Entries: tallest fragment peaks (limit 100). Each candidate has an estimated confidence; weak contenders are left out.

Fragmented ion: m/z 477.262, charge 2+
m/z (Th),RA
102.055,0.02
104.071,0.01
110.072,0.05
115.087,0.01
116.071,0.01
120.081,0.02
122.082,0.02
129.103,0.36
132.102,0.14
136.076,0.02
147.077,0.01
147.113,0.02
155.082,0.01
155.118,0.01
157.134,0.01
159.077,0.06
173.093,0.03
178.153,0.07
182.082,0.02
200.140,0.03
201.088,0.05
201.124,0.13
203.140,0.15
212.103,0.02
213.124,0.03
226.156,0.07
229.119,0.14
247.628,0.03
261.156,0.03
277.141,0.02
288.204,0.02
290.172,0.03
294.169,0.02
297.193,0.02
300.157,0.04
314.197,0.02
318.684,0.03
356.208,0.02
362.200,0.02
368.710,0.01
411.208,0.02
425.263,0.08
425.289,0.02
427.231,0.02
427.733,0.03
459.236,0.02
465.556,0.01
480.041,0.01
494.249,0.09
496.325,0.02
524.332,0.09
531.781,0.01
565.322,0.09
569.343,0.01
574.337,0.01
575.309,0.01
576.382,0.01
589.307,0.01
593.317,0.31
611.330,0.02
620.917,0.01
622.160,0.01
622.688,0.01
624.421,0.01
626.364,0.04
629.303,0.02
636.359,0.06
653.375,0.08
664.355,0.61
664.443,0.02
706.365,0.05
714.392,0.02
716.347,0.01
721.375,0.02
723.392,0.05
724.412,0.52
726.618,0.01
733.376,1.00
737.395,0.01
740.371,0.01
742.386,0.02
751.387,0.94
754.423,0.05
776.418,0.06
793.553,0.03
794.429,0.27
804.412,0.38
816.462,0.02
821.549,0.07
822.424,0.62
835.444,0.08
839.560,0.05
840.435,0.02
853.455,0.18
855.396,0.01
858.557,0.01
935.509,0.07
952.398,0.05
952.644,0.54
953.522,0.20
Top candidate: HRAEVASAL
Reliability: 99%
Alternatives: none close
Modifications: none; Chemical formula: C40H68N14O13; Monoisotopic mass: 952.5090 Da; Intensity explained: 62%; Backbone bonds with an ion: 7 of 8; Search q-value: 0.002; Residues whose order the peaks leave open: A3-E4
Peak identities: 102.055 -> Imm-E, 110.072 -> Imm-H, 132.102 -> y1, 159.077 -> int AS, 173.093 -> int AE-CO, 201.088 -> int AE, 201.124 -> int EV-CO, 203.140 -> y2, 229.119 -> int EV, 247.628 -> b4++, 277.141 -> b2-NH3, 290.172 -> y3, 294.169 -> b2, 300.157 -> int AEV, 494.249 -> b4, 565.322 -> a5, 575.309 -> b5-H2O, 593.317 -> b5, 636.359 -> a6, 664.355 -> b6, 723.392 -> a7, 733.376 -> b7-H2O, 751.387 -> b7, 794.429 -> a8, 804.412 -> b8-H2O, 816.462 -> y8, 822.424 -> b8, 953.522 -> p

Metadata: The specimen is from Homo sapiens. Immunopeptidomics of HLA class I peptides from HCT116 colon cancer cells treated with the PRMT5 inhibitor T1-44 or DMSO vehicle. The aim is to find retained-intron-derived peptides presented on MHC class I after PRMT5 inhibition. Sample details: strain: HCT116; material: colon cancer cells. These peptides were analyzed without prior protease digestion. Spectra from Orbitrap Fusion Lumos.